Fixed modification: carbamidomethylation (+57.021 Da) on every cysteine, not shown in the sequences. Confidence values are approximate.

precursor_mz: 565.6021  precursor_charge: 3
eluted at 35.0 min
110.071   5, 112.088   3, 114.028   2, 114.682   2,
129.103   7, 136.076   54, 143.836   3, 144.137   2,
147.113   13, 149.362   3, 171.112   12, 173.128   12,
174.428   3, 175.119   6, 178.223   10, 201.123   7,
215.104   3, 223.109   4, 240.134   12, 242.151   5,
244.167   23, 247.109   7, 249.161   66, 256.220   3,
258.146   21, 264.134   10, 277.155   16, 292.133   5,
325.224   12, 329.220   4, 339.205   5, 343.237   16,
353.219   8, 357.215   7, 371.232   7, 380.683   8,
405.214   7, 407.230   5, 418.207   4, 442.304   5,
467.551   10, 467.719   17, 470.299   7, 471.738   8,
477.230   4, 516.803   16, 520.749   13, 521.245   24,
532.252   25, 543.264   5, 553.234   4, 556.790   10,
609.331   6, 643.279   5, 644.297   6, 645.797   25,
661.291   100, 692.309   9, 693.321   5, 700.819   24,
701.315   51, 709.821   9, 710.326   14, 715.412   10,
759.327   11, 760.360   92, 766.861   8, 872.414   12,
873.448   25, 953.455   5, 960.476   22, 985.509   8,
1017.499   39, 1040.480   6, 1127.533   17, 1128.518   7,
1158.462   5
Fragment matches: a2 249.161, immonium Y 136.076, y12-NH3(2+) 701.315, y11(2+) 645.797, y12-H2O(2+) 700.819, y2 244.167, y10 1127.533, b2 277.155, y12(2+) M+1 710.326, y9(2+) 520.749, y1 147.113, y12(2+) 709.821, b3 405.214, y1-H2O 129.103, y9 1040.480, y8 953.455, y3 407.230, y8(2+) 477.230
Possible identities: {"YLQYSSSCNGKYPK": 0.99}
Modified residues: only the fixed ones
Formula: C75H111N19O24S
Cleavages seen: 8 of 13
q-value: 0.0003
Stretches of unproven order: Y1-L2, S7-K11
Apparently also in the isolation window: LGSLVENNER (2+), giving b2 171.112, y1 175.119, b3 258.146, b4 371.232, y3 418.207, b5 470.299, y4 532.252, y5 661.291, y6 760.360, y7 873.448, y8 960.476, y9 1017.499

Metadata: Protease used: trypsin. Recorded with HCD fragmentation (instrument: Orbitrap Fusion Lumos).